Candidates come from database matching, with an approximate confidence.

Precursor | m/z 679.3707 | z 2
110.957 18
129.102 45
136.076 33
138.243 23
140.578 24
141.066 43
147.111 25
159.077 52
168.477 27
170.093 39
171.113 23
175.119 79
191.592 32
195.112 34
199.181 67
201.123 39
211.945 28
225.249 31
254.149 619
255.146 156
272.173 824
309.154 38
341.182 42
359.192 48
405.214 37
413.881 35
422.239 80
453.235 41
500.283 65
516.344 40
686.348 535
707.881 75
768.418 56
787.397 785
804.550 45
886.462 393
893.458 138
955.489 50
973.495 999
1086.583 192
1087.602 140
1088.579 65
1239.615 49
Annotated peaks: 175.119 = y1, 272.173 = y2, 500.283 = y4, 686.348 = y6, 787.397 = y7, 886.462 = y8, 973.495 = y9, 159.077 = b2, 255.146 = y2-NH3, 955.489 = y9-H2O, 141.066 = b2-H2O, 254.149 = b3-H2O, 201.123 = internal-LS
ID: GTLLSVTGEVEPR, probability 99%
Formula: C58H100N16O21
Observed mass: 1356.727 Da

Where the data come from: The specimen is from Homo sapiens. Fragmentation used: HCD.